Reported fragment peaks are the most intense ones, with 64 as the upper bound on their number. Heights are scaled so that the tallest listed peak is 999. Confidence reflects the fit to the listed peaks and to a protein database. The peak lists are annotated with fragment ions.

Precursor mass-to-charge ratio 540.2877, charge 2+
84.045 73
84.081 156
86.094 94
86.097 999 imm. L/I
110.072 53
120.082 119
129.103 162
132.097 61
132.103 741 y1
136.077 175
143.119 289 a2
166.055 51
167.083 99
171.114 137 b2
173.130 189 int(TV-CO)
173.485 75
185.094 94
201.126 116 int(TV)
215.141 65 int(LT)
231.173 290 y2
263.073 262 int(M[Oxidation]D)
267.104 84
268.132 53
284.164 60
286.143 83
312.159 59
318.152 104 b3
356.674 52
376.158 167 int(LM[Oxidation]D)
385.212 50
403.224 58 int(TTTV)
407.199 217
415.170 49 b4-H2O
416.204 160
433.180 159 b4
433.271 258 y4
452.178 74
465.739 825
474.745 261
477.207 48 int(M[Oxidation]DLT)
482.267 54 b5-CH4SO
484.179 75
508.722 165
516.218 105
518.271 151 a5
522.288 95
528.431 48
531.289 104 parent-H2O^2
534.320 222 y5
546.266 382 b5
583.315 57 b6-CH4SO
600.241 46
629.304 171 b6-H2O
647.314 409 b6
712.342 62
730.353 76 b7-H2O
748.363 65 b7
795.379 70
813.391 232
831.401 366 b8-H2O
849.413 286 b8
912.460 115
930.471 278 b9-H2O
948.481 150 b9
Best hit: GLM[Oxidation]DLTTTVL
Estimated probability: 0.99
Elemental formula: C46H82N10O17S; Precursor error: +2.6 ppm; Matched intensity: 61%; Cleavages seen: 8 of 9; Source protein: Cadherin-20 (CDH20, Q9HBT6); Location: 24-33

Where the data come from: Source species: Homo sapiens. The samples were not digested with a protease. Setup: Orbitrap Fusion, HCD.